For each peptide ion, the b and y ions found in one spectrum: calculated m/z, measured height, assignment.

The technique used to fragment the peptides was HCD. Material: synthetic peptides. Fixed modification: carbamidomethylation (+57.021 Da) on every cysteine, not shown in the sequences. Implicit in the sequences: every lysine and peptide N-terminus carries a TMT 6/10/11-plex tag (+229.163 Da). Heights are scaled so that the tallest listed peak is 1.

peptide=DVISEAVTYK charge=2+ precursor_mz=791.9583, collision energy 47
345.197: 1.00 [b1]
376.276: 0.17 [y1]
444.266: 0.37 [b2]
539.339: 0.08 [y2]
557.350: 0.14 [b3]
640.387: 0.07 [y3]
644.382: 0.09 [b4]
739.455: 0.02 [y4]
773.424: 0.12 [b5]
810.492: 0.01 [y5]
844.461: 0.07 [b6]
943.530: 0.01 [b7]
1026.567: 0.01 [y7]

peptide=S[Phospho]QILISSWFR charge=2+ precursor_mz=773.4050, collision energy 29
175.119: 0.76 [y1]
322.187: 0.19 [y2]
397.169: 1.00 [b1]
508.267: 0.15 [y3]
525.227: 0.10 [b2]
595.299: 0.30 [y4]
638.311: 0.57 [b3]
682.331: 0.86 [y5]
751.395: 0.66 [b4]
795.415: 0.68 [y6]
864.479: 0.63 [b5]
908.499: 0.74 [y7]
951.511: 0.06 [b6]
1021.583: 0.38 [y8]
1038.543: 0.06 [b7]
1149.641: 0.68 [y9]
1371.691: 0.07 [b9]

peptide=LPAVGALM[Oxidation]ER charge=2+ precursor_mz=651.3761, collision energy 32
175.119: 0.18 [y1]
304.162: 0.03 [y2]
343.254: 1.00 [b1]
440.307: 0.01 [b2]
480.253: 0.03 [y9++]
511.344: 0.05 [b3]
610.413: 0.06 [b4]
667.434: 0.05 [b5]
692.340: 0.04 [y6]
738.471: 0.13 [b6]
791.408: 0.03 [y7]
851.555: 0.10 [b7]
862.445: 0.03 [y8]
959.498: 0.56 [y9]
998.591: 0.01 [b8]
1127.633: 0.03 [b9]

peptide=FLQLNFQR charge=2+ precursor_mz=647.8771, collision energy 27
175.119: 1.00 [y1]
303.178: 0.12 [y2]
377.239: 0.78 [b1]
450.246: 0.13 [y3]
490.323: 0.45 [b2]
564.289: 0.15 [y4]
618.381: 0.64 [b3]
677.373: 0.23 [y5]
731.465: 0.32 [b4]
805.432: 0.30 [y6]
845.508: 0.37 [b5]
918.516: 0.48 [y7]
992.577: 0.24 [b6]

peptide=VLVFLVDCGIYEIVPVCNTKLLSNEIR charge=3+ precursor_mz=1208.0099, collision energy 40
175.119: 0.12 [y1]
288.203: 0.17 [y2]
329.239: 0.53 [b1]
417.246: 0.03 [y3]
442.323: 0.68 [b2]
531.289: 0.03 [y4]
541.391: 0.78 [b3]
618.321: 0.11 [y5]
651.901: 0.02 [y9++]
688.460: 0.99 [b4]
708.922: 0.02 [y10++]
731.405: 0.08 [y6]
788.938: 0.07 [y11++]
801.544: 1.00 [b5]
838.472: 0.02 [y12++]
844.489: 0.10 [y7]
886.998: 0.37 [y13++]
900.612: 0.45 [b6]
936.532: 0.05 [y14++]
993.074: 0.01 [y15++]
1015.639: 0.38 [b7]
1139.127: 0.01 [y17++]
1175.670: 0.11 [b8]
1201.747: 0.05 [y8]
1232.691: 0.49 [b9]
1302.794: 0.04 [y9]
1345.775: 0.13 [b10]
1416.837: 0.05 [y10]
1508.839: 0.03 [b11]
1576.868: 0.07 [y11]
1637.881: 0.04 [b12]
1675.936: 0.03 [y12]
1772.989: 0.34 [y13]
1872.057: 0.04 [y14]

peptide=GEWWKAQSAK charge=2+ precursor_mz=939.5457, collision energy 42
287.192: 0.22 [b1]
376.276: 0.59 [y1]
416.234: 1.00 [b2]
447.313: 0.25 [y2]
534.345: 0.27 [y3]
602.314: 0.67 [b3]
662.403: 0.20 [y4]
731.932: 0.09 [y8++]
733.441: 0.48 [y5]
788.393: 0.27 [b4]
1090.698: 0.16 [y6]
1145.651: 0.30 [b5]
1216.688: 0.14 [b6]

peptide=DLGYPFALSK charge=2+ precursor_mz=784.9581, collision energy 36
345.197: 0.43 [b1]
376.276: 0.21 [y1]
446.279: 0.02 [y6++]
458.281: 0.22 [b2]
463.308: 0.31 [y2]
515.303: 0.52 [b3]
576.392: 0.21 [y3]
647.429: 0.22 [y4]
678.366: 0.68 [b4]
775.419: 0.05 [b5]
794.497: 0.09 [y5]
891.550: 1.00 [y6]
922.487: 0.15 [b6]
993.524: 0.17 [b7]
1054.613: 0.08 [y7]
1106.608: 0.10 [b8]
1111.635: 0.17 [y8]
1193.640: 0.05 [b9]
1224.719: 0.13 [y9]

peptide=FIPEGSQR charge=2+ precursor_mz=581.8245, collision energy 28
175.119: 0.35 [y1]
303.178: 0.03 [y2]
337.167: 0.03 [y6++]
377.239: 0.57 [b1]
447.231: 0.81 [y4]
490.323: 1.00 [b2]
673.326: 0.88 [y6]
716.418: 0.60 [b4]
773.440: 0.13 [b5]
786.410: 0.28 [y7]
860.472: 0.13 [b6]
988.530: 0.20 [b7]

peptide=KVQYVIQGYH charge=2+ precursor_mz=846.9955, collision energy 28
156.077: 0.94 [y1]
319.140: 0.24 [y2]
376.162: 0.40 [y3]
504.220: 0.18 [y4]
538.847: 0.30 [b5++]
587.428: 0.12 [b1]
595.389: 0.31 [b6++]
617.304: 0.20 [y5]
659.418: 0.46 [b7++]
686.497: 0.09 [b2]
687.929: 1.00 [b8++]
716.373: 0.05 [y6]
769.461: 0.82 [b9++]
814.555: 0.12 [b3]
879.436: 0.04 [y7]
977.618: 0.17 [b4]
1007.495: 0.01 [y8]
1076.687: 0.31 [b5]
1106.563: 0.03 [y9]
1189.771: 0.30 [b6]
1317.829: 0.23 [b7]
1374.851: 0.17 [b8]
1537.914: 0.23 [b9]

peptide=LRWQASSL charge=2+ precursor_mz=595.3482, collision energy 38
132.102: 0.50 [y1]
219.134: 1.00 [y2]
306.166: 0.13 [y3]
343.254: 0.14 [b1]
407.250: 0.58 [b4++]
442.769: 0.39 [b5++]
486.285: 0.86 [b6++]
499.355: 0.23 [b2]
529.801: 0.73 [b7++]
685.435: 0.27 [b3]
813.493: 0.17 [b4]
847.442: 0.11 [y7]
884.530: 0.11 [b5]
971.562: 0.13 [b6]

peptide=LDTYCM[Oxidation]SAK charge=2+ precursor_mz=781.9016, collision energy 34
343.254: 0.37 [b1]
376.276: 0.38 [y1]
447.313: 0.24 [y2]
458.281: 1.00 [b2]
534.345: 0.26 [y3]
559.329: 0.27 [b3]
681.380: 0.05 [y4]
722.392: 0.23 [b4]
841.411: 0.08 [y5]
882.423: 0.17 [b5]
1004.474: 0.04 [y6]
1105.522: 0.10 [y7]
1116.490: 0.02 [b7]
1187.527: 0.03 [b8]
1220.549: 0.04 [y8]

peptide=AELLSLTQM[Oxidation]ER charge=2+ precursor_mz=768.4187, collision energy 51
175.119: 0.43 [y1]
301.207: 0.38 [b1]
304.162: 0.12 [y2]
430.250: 1.00 [b2]
543.334: 0.60 [b3]
656.418: 0.27 [b4]
743.450: 0.18 [b5]
856.534: 0.01 [b6]

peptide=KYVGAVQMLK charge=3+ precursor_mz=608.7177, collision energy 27
245.184: 0.03 [y2++]
294.218: 0.03 [b1++]
374.733: 0.06 [y4++]
375.749: 0.10 [b2++]
376.276: 0.37 [y1]
425.284: 0.29 [b3++]
453.794: 0.10 [b4++]
489.313: 0.21 [b5++]
489.360: 0.23 [y2]
538.847: 0.72 [b6++]
602.876: 1.00 [b7++]
620.400: 0.41 [y3]
668.397: 0.41 [b8++]
724.939: 0.13 [b9++]
748.459: 0.30 [y4]
847.527: 0.08 [y5]
918.564: 0.03 [y6]
975.586: 0.09 [y7]
977.618: 0.06 [b5]
1074.654: 0.03 [y8]
1076.687: 0.06 [b6]

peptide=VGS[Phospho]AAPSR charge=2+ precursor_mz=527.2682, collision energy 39
175.119: 1.00 [y1]
262.151: 0.08 [y2]
329.239: 0.35 [b1]
359.204: 0.73 [y3]
386.260: 0.22 [b2]
430.241: 0.19 [y4]
501.278: 0.32 [y5]
624.296: 0.06 [b4]
695.333: 0.20 [b5]